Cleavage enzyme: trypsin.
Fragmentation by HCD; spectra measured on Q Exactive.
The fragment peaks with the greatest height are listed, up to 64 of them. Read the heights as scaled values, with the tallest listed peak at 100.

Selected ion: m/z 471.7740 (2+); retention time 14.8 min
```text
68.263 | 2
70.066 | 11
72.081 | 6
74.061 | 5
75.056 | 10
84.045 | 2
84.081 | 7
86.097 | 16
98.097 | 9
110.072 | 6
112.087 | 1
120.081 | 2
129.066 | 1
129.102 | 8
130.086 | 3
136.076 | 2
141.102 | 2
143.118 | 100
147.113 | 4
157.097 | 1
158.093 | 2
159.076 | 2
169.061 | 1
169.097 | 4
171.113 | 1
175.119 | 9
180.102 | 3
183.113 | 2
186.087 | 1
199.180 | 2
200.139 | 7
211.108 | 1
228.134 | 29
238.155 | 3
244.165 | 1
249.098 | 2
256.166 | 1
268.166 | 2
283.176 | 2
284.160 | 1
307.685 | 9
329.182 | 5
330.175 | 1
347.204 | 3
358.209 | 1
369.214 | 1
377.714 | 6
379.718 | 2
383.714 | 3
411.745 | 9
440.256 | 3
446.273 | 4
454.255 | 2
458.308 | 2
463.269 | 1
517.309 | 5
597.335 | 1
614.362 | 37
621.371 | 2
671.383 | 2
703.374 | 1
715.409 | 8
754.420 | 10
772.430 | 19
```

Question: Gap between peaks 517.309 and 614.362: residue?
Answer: The gap comes to 97.053. The residue that fits is proline (P), residue mass 97.053.

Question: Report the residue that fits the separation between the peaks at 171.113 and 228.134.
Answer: The spacing comes out at 57.021. That corresponds to glycine (G), residue mass 57.021.

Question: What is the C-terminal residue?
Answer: Arginine, symbol R.

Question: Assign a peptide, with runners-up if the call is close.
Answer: (cam)-IGTPAVTAR
Match probability: 0.85
Alternative assignments: anything else, probability 0.15

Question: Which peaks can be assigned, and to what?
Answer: 70.066 immonium P, 72.081 immonium V, 74.061 immonium T, 86.097 immonium L/I, 112.087 immonium R-NH3, 141.102 internal PA-CO, 143.118 a1, 158.093 y1-NH3, 159.076 internal GT, 169.097 internal PA, 171.113 b1, 175.119 y1, 200.139 a2, 228.134 b2, 268.166 internal PAV, 307.685 y6 2+, 329.182 b3, 330.175 y3-NH3, 347.204 y3, 358.209 y7 2+, 369.214 internal TPAV, 377.714 y8-H2O 2+, 446.273 y4, 517.309 y5, 597.335 y6-NH3, 614.362 y6, 715.409 y7, 754.420 y8-H2O, 772.430 y8

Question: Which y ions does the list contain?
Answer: y1, y3, y4, y5, y6, y7 and y8.

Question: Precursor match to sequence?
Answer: Compared with the calculated m/z (471.7720), the error amounts to +4.3 ppm.

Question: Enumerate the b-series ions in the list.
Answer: b1, b2 and b3.